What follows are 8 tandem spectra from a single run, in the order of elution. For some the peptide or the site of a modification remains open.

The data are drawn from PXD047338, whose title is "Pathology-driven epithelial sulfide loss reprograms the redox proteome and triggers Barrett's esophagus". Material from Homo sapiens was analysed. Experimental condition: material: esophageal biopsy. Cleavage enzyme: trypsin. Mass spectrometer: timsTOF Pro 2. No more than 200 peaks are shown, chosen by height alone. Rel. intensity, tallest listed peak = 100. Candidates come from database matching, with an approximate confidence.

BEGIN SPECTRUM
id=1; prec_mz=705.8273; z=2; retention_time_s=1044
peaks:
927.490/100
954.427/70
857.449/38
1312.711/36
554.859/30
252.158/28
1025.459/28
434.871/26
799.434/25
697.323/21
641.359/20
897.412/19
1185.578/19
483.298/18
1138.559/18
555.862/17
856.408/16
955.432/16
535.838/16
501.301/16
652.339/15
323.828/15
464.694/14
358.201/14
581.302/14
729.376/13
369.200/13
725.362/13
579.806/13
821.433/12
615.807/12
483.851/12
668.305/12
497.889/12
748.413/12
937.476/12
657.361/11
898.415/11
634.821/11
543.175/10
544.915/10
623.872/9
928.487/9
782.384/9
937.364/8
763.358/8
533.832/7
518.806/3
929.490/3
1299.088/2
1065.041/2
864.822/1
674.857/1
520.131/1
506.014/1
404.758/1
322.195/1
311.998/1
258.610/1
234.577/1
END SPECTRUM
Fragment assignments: 501.301 y4, 668.305 y5 +S[Phospho], 897.412 y8 +ASA, 954.427 y9 +G, 1025.459 y10 +A, 1138.559 y11 +I, 483.298 y4-18, 641.359 y6-98, 799.434 y8-98, 927.490 y10-98, 725.362 b10-18, 697.323 parent-17^2+, 898.415 y8 iso1, 928.487 y10-98 iso1, 929.490 y10-98 iso2, 955.432 y9 iso1
Sequences that fit:
1) GAGSIAGASAS[Phospho]PKEK (confidence 0.90)
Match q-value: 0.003
Species: Homo sapiens

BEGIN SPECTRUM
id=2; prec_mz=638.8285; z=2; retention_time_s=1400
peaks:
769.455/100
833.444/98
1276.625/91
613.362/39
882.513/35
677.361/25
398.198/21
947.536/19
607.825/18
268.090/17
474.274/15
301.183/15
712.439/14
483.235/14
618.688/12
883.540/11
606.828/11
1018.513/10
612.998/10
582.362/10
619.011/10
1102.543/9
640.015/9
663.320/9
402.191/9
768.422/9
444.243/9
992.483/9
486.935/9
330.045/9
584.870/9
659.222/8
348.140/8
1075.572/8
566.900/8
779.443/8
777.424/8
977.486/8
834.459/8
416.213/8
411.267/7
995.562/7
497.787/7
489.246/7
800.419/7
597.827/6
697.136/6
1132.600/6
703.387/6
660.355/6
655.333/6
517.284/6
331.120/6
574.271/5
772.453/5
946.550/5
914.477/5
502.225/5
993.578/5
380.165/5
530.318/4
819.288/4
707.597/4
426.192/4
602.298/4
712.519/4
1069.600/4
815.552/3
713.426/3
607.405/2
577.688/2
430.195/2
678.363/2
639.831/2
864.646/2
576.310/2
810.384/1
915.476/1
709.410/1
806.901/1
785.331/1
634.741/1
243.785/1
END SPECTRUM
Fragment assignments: 301.183 y3 +GPK, 576.310 y5 +M[Oxidation]K, 677.361 y6 +T, 833.444 y8 +GV, 1075.572 y10 +EL, 1132.600 y11 +G, 331.120 b4, 411.267 y4-18, 613.362 y6-64, 426.192 b5-18, 606.828 parent-64^2+, 678.363 y6 iso1
Sequences that fit:
1) GSGELGVTM[Oxidation]KGPK (confidence 0.99)
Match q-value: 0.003
Species: Homo sapiens

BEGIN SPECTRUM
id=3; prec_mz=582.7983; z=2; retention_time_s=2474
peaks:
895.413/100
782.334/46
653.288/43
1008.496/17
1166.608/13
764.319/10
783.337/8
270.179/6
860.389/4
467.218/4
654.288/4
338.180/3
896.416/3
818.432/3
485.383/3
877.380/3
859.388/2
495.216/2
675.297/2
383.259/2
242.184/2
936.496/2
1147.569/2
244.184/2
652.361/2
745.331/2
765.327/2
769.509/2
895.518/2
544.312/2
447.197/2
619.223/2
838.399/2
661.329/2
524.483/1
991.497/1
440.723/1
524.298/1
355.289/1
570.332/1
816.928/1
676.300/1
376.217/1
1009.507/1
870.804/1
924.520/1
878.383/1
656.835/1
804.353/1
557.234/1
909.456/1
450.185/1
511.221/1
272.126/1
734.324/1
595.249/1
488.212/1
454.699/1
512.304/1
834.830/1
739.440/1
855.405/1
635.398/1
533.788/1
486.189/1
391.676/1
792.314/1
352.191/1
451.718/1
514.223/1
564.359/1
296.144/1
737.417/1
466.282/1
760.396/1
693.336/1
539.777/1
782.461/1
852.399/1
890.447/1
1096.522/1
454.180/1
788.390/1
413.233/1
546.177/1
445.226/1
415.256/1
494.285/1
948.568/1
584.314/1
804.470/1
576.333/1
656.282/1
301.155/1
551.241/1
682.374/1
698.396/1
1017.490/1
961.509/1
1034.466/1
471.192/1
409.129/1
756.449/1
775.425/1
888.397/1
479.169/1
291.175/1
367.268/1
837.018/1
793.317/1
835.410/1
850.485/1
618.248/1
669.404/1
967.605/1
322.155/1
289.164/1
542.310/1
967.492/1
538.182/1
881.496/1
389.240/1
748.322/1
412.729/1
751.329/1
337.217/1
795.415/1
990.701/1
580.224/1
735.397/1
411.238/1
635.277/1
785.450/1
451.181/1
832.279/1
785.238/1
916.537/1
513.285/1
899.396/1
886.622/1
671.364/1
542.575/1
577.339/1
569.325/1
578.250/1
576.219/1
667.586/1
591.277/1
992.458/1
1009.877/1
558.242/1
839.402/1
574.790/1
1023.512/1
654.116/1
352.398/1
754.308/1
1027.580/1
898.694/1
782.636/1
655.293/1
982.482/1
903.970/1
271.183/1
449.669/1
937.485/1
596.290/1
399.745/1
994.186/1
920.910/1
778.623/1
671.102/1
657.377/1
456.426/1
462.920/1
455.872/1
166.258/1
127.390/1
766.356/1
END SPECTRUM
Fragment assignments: 338.180 y2 +YR, 467.218 y3 +E, 653.288 y5 +GE, 782.334 y6 +E, 391.676 y6^2+, 895.413 y7 +L, 1008.496 y8 +L, 270.179 b2 +K[Formyl]L, 383.259 b3 +L, 512.304 b4 +E, 569.325 b5 +G, 578.250 y4-18, 635.277 y5-18, 764.319 y6-18, 494.285 b4-18, 242.184 a2, 271.183 b2 iso1, 654.288 y5 iso1, 655.293 y5 iso2, 765.327 y6-18 iso1, 783.337 y6 iso1, 896.416 y7 iso1, 1009.507 y8 iso1
Sequences that fit:
1) K[Formyl]LLEGEEYR (confidence 0.90)

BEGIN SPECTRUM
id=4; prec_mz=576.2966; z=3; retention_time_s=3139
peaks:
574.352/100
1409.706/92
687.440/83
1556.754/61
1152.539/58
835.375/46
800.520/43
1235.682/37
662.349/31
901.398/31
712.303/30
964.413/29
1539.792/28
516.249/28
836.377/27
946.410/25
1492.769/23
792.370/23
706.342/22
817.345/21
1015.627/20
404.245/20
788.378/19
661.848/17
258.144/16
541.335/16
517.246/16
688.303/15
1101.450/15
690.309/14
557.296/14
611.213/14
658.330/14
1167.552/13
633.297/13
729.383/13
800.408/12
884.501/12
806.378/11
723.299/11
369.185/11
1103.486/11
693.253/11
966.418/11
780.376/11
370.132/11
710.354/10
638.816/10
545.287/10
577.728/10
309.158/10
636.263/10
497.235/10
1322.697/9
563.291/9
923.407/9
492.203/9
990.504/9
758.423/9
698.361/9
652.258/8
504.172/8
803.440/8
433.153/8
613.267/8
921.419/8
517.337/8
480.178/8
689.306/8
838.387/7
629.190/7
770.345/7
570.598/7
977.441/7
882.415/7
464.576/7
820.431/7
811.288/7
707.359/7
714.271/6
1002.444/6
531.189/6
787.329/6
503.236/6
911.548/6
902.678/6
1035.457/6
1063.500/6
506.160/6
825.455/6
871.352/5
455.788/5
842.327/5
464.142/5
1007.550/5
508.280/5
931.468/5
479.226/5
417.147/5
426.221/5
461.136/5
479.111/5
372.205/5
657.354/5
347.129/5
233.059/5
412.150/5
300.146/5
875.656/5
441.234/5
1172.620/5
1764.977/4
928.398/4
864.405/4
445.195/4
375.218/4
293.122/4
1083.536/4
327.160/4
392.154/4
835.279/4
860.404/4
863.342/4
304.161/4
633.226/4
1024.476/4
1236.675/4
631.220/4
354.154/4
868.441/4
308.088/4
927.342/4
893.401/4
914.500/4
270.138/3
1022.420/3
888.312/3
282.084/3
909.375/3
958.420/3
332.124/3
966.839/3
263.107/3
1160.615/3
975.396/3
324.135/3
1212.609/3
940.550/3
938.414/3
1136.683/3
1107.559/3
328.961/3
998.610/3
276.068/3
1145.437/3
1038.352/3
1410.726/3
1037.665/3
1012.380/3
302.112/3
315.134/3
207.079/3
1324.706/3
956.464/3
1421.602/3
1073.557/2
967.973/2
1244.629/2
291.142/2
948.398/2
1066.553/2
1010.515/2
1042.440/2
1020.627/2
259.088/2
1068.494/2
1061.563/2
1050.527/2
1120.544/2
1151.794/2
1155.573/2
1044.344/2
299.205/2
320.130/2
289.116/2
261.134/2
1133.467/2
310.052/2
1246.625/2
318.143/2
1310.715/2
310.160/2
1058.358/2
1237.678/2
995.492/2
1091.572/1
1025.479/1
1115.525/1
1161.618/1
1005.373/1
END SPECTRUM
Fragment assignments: 404.245 y3 +KEK, 517.337 y4 +L, 574.352 y5 +G, 687.440 y6 +I, 800.520 y7 +L, 1015.627 y9 +SQ, 1235.682 y11 +GM[Dioxidation], 1322.697 y12 +S, 661.848 y12^2+, 1409.706 y13 +S, 1556.754 y14 +M[Oxidation], 318.143 b3 +GLM[Oxidation], 492.203 b5 +SS, 927.342 b9, 258.144 y2-18, 911.548 y8-17, 455.788 y8-18^2+, 1160.615 y10-18, 1022.420 b10-18, 299.205 int. GLK, 308.088 int. SGM[Dioxidation], 1161.618 y10-18 iso1, 1236.675 y11 iso1, 1237.678 y11 iso2
Sequences that fit:
1) GLM[Oxidation]SSGM[Dioxidation]SQLIGLKEK (confidence 0.85)
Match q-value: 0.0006
Species: Homo sapiens

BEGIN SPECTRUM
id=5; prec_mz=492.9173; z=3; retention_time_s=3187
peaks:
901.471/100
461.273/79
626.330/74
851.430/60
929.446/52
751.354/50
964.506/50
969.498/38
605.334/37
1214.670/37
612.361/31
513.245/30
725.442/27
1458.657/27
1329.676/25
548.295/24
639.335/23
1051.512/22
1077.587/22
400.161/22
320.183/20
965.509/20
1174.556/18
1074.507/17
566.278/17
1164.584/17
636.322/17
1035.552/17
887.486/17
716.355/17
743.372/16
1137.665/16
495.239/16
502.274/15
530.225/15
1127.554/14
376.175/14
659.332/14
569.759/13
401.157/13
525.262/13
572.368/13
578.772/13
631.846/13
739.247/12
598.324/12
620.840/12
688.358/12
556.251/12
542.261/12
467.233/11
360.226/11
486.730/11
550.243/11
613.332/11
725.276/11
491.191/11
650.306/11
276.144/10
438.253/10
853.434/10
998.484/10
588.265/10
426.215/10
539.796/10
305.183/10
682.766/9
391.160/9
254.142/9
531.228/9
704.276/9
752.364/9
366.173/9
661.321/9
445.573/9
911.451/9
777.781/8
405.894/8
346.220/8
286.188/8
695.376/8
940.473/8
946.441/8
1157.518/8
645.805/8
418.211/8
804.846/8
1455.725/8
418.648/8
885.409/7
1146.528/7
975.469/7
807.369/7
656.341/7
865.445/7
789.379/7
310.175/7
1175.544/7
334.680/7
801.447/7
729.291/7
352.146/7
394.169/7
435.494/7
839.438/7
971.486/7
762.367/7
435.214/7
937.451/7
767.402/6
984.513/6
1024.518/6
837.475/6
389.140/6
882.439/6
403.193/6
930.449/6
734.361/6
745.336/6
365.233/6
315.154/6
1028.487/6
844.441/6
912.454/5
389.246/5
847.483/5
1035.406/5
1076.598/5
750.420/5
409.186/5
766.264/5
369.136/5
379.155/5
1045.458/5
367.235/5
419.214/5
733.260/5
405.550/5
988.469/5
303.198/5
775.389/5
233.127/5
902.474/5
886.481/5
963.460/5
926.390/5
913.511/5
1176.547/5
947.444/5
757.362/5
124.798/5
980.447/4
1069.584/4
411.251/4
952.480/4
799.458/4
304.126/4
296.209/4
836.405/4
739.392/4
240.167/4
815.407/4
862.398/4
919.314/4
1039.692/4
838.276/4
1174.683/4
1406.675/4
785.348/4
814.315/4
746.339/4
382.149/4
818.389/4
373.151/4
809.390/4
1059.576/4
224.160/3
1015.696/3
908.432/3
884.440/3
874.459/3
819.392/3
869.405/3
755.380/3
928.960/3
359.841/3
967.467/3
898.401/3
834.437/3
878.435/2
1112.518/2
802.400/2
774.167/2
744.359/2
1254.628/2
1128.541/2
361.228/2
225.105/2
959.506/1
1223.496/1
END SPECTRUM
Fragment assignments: 303.198 y3 +VGK, 360.226 y4 +G, 461.273 y5 +T, 548.295 y6 +S, 605.334 y7 +G, 688.358 y8 +T[Dehydrated], 851.430 y9 +Y, 426.215 y9^2+, 964.506 y10 +L, 1077.587 y11 +I, 1214.670 y12 +H, 1329.676 y13 +D, 400.161 b3 +FDH, 513.245 b4 +I, 626.330 b5 +L, 789.379 b6 +Y, 929.446 b8 +T[Dehydrated]G, 1174.556 b11 +STG, 1059.576 y11-18, 656.341 y13-18^2+, 382.149 b3-18, 495.239 b4-18, 911.451 b8-18, 998.484 b9-18, 578.772 b11-18^2+, 304.126 int. YT[Dehydrated]G, 391.160 int. YT[Dehydrated]GS, 361.228 y4 iso1, 912.454 b8-18 iso1, 930.449 b8 iso1, 965.509 y10 iso1
Sequences that fit:
1) FDHILYT[Dehydrated]GSTGVGK (confidence 0.90)
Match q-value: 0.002
Species: Homo sapiens

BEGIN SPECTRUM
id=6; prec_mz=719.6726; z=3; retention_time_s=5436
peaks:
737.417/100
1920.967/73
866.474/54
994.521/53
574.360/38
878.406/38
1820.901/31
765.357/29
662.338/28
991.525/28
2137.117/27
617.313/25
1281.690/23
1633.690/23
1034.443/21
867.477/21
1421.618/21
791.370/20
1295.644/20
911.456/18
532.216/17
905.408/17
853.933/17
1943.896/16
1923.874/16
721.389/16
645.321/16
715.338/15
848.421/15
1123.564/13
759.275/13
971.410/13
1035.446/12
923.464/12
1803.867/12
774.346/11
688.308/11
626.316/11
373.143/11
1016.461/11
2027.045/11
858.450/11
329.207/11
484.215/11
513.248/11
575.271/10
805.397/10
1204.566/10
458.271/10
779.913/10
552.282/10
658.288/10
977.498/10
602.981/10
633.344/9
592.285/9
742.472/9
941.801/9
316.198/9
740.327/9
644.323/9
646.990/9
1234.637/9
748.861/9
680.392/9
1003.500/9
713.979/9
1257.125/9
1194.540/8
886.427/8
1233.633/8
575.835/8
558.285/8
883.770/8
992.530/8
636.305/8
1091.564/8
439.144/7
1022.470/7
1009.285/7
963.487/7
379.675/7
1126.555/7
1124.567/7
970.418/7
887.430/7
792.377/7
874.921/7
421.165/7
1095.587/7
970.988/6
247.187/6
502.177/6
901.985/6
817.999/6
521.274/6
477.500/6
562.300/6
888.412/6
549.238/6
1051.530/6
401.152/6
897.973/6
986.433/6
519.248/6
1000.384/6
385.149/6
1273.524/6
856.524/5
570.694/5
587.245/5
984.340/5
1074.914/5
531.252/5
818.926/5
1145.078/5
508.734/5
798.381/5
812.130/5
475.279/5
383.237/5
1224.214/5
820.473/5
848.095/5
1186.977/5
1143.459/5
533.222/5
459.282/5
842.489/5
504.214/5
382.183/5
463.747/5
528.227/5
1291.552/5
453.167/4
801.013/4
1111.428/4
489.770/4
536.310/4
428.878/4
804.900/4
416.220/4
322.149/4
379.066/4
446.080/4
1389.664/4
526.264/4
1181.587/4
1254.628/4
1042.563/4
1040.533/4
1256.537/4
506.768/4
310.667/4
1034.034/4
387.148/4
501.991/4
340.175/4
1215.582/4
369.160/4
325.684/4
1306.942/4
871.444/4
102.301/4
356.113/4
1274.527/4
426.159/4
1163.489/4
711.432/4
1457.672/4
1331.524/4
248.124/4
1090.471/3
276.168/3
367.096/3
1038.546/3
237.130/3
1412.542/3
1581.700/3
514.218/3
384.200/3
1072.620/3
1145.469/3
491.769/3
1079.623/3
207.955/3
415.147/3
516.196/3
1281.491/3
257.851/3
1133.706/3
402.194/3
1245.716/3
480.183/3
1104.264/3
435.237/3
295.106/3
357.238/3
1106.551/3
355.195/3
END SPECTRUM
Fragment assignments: 475.279 y4, 574.360 y5 +V, 737.417 y6 +Y, 866.474 y7 +E, 994.521 y8 +Q, 1123.564 y9 +E, 804.900 y13^2+, 549.238 b4, 662.338 b5 +I, 791.370 b6 +E, 905.408 b7 +N, 1034.443 b8 +E, 1163.489 b9 +E, 1291.552 b10 +Q, 977.498 y8-17, 1106.551 y9-17, 385.149 b3-17, 532.216 b4-17, 644.323 b5-18, 774.346 b6-17, 1016.461 b8-18, 1145.469 b9-18, 1273.524 b10-18, 387.148 int. EEQ, 502.177 int. ENEE, 516.196 int. EEQE, 533.222 b4-17 iso1, 792.377 b6 iso1, 867.477 y7 iso1, 1035.446 b8 iso1, 1124.567 y9 iso1, 1274.527 b10-18 iso1
Sequences that fit:
1) QAW[Oxidation]FIENEEQEYVQTVK (confidence 0.70)

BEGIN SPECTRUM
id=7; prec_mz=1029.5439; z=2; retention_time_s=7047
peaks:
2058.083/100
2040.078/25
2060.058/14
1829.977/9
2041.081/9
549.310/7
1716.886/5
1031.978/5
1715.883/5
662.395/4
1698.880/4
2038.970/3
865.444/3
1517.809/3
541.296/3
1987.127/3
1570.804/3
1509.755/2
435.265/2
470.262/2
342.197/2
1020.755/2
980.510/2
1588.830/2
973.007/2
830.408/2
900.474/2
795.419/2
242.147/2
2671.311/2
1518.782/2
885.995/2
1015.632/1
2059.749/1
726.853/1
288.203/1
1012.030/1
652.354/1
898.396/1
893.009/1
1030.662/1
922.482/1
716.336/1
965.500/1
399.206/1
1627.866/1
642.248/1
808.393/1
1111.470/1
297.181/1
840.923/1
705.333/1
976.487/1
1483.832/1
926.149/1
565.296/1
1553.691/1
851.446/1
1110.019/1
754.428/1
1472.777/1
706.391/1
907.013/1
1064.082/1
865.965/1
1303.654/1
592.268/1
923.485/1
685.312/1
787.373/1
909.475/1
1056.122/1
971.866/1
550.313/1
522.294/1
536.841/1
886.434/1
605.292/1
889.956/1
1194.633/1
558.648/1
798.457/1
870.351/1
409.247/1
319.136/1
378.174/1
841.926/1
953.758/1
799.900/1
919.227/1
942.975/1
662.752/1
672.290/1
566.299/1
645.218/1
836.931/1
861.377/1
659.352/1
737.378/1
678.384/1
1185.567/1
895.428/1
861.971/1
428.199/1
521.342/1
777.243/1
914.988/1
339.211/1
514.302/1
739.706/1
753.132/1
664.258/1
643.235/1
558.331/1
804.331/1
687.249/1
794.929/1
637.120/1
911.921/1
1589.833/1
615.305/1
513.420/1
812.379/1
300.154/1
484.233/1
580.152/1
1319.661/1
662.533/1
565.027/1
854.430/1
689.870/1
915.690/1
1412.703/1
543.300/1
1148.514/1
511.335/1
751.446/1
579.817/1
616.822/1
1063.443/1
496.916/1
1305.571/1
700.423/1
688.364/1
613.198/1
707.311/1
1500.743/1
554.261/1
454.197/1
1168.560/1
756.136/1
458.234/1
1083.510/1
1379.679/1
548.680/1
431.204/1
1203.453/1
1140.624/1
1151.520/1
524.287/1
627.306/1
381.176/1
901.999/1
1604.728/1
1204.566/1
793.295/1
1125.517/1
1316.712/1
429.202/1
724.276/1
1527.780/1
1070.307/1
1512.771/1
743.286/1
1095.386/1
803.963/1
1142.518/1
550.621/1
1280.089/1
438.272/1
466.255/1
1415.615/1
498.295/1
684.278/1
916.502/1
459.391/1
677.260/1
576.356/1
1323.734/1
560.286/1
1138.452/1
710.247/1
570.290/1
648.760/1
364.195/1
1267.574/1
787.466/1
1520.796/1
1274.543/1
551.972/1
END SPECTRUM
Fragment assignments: 288.203 y2 +LR, 435.265 y3 +F, 549.310 y4 +N, 662.395 y5 +I, 1517.809 y13, 1588.830 y14 +A, 794.929 y14^2+, 1716.886 y15 +Q, 1829.977 y16 +L, 342.197 b3 +VEL, 470.262 b4 +Q, 541.296 b5 +A, 1509.755 b14, 1500.743 y13-17, 1570.804 y14-18, 1698.880 y15-18, 652.354 b6-17, 1379.679 b13-17, 2058.083 parent, 550.313 y4 iso1, 1589.833 y14 iso1
Sequences that fit:
1) VELQAKAD[Dehydrated]TLTDEINFLR (confidence 0.10)
2) VELQAKADT[Dehydrated]LTDEINFLR (confidence 0.10)
3) VELQAKADTLT[Dehydrated]DEINFLR (confidence 0.10)
4) VELQAKADTLTD[Dehydrated]EINFLR (confidence 0.05)

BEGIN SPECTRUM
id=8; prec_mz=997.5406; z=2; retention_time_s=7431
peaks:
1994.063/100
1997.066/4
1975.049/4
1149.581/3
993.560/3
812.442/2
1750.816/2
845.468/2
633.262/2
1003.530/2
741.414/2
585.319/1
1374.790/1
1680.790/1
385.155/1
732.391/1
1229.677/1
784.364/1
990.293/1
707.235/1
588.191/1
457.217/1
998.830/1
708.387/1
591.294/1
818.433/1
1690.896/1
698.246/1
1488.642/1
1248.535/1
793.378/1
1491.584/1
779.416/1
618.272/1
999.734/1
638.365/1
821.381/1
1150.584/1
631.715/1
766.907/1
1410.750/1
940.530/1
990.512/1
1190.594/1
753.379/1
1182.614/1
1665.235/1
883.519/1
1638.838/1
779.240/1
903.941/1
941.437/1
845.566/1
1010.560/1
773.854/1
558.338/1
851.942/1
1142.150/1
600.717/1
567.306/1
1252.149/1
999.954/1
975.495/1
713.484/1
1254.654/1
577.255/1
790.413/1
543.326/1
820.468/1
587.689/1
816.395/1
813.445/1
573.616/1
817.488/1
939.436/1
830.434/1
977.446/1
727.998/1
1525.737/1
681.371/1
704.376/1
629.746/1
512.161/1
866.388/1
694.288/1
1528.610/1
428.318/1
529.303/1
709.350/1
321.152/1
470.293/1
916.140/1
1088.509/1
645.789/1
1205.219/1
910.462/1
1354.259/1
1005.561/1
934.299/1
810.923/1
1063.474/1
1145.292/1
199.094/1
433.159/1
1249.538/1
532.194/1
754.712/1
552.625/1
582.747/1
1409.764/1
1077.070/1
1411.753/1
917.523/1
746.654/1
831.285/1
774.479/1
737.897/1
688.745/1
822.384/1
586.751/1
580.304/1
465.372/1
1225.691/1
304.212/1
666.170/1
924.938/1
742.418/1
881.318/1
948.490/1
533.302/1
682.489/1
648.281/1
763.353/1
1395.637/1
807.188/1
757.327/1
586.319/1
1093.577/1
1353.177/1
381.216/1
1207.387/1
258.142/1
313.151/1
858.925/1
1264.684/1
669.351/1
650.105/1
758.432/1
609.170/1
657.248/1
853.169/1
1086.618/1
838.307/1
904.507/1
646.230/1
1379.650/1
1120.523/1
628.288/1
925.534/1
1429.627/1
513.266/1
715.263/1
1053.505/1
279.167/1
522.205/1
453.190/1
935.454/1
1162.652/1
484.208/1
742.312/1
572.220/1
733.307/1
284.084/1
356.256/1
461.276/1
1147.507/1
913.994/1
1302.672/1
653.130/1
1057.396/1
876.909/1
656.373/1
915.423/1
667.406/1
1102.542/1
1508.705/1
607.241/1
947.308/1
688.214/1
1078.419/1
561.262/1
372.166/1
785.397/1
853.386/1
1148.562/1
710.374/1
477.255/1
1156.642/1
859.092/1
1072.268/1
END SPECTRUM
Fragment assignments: 741.414 y7, 812.442 y8 +A, 1149.581 y10 +FW[Trp->Kynurenin], 258.142 b2 +KE, 585.319 b5 +DLV, 732.391 b6 +F, 845.468 b7 +I, 1182.614 b9 +FW[Trp->Kynurenin], 567.306 b5-18, 858.925 b15-18^2+, 586.319 b5 iso1, 742.418 y7 iso1, 813.445 y8 iso1, 1150.584 y10 iso1
Sequences that fit:
1) KEDLVFIFW[Trp->Kynurenin]APESAPLK (confidence 0.40)